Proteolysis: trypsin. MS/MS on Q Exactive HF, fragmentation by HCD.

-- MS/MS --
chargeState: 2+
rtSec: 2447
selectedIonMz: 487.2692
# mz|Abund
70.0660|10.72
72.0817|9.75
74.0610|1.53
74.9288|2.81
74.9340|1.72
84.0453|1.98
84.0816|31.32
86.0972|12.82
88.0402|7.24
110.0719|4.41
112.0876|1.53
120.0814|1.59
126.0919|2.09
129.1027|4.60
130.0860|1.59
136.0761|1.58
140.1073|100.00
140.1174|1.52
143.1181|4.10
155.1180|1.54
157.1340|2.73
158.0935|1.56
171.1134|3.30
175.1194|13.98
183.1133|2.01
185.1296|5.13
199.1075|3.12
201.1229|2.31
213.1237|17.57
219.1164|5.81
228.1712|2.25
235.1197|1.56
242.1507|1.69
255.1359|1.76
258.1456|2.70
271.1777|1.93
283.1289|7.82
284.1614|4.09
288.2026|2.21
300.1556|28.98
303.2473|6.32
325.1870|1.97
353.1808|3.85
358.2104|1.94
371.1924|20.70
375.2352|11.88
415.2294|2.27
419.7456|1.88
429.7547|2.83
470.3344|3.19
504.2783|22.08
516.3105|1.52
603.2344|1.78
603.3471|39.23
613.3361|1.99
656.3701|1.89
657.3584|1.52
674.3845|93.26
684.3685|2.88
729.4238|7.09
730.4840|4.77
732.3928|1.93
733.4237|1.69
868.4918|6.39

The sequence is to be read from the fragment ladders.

Neutral precursor mass: 972.524 Da, from m/z 487.2692 at charge 2+.

Reading from the C-terminal end, the y series starts at water plus a proton (19.018):
y1 175.1194: +156.1016 = R
y2 288.2026: +113.0832 = L/I
y3 375.2352: +87.0326 = S
y4 504.2783: +129.0431 = E
y5 603.3471: +99.0688 = V
y6 674.3845: +71.0374 = A
Intact peptide (MH+) less the final y ion: 299.15 = a gap (could be L/I + W, in either order)

Start at 1.007 (a proton) and follow the b series from the N-terminus:
b2 300.1556: +299.1483 = a gap (could be L/I + W, in either order)
b3 371.1924: +71.0368 = A

These singly charged ions give only part of the sequence: <gap 299.1483>AVESLR. L = Leu or Ile.

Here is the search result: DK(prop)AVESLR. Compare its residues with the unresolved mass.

DK(prop) weighs 299.148, for the gap of 299.1483.
The whole peptide comes to 972.524 Da, against 972.524 measured.

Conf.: 0.90
Annotated peaks:
Imm-V: 72.0817
Imm-E-H2O: 84.0453
Imm-L/I: 86.0972
a1: 88.0402
Imm-R-NH3: 112.0876
int(AV-CO): 143.1181
y1-NH3: 158.0935
int(AV): 171.1134
y1: 175.1194
int(SL-H2O): 183.1133
int(SL): 201.1229
y2-NH3: 271.1777
b2-NH3: 283.1289
y2: 288.2026
b2: 300.1556
b3-H2O: 353.1808
y3-NH3: 358.2104
b3: 371.1924
y3: 375.2352
y7(2+): 429.7547
y4: 504.2783
y5: 603.3471
y6-H2O: 656.3701
y6-NH3: 657.3584
y6: 674.3845